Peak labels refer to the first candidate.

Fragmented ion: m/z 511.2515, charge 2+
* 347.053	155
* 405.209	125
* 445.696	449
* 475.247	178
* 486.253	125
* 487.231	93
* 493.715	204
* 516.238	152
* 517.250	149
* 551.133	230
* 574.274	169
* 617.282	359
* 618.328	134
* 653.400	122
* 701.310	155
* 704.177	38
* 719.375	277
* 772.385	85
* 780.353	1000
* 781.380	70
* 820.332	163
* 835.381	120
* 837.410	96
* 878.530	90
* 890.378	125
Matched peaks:
405.21 b3
445.70 y7-H2O++
516.24 y4
617.28 y5
780.35 y6
Match: IQYTEPDR
Conf.: probable, 90%
Mods: none; Monoisotopic mass: 1020.4876 Da; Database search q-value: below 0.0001; Neutral mass: 1020.488 Da

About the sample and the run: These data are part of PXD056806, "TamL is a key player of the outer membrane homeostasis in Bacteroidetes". Derived from Flavobacterium johnsoniae. Sample conditions: medium: CYE medium. Proteolysis: trypsin. Acquisition was done on timsTOF Pro.